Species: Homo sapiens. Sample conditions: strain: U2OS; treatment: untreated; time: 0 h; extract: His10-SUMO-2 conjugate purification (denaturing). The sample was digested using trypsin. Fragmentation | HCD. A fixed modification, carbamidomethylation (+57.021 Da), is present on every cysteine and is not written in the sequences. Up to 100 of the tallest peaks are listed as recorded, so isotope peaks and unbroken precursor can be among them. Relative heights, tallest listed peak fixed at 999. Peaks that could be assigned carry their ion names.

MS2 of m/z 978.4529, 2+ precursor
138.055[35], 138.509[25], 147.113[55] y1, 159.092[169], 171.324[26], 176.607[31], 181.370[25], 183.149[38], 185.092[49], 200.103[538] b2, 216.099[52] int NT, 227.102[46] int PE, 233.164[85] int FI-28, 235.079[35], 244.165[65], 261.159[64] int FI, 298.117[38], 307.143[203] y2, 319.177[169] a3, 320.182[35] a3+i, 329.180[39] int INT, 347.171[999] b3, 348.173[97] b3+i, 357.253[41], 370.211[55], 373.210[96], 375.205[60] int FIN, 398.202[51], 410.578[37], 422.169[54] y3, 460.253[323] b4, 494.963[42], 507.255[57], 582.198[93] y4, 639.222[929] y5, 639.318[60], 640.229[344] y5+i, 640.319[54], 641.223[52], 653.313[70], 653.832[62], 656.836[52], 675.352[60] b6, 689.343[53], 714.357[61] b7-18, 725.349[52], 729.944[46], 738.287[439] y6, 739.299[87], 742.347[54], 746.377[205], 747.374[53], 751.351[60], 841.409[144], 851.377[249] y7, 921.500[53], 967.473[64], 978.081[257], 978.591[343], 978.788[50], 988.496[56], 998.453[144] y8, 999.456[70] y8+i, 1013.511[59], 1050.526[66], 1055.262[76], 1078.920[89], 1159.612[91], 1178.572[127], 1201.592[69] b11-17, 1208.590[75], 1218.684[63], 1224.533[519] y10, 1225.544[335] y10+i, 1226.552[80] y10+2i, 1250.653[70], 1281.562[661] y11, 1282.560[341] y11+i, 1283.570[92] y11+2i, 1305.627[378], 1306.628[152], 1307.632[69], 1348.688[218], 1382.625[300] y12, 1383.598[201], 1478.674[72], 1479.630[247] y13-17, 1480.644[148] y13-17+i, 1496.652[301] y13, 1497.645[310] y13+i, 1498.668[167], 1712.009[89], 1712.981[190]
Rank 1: [Carbamyl]-GVFINTGPEFLVGCDCK
Confidence: high
PTMs: carbamylation on the N-terminus | Precursor error: -0.2 ppm | Explained intensity: 63% | Source protein: Histone-lysine N-methyltransferase SETDB1 (SETDB1, Q15047) | Protein's organism: Homo sapiens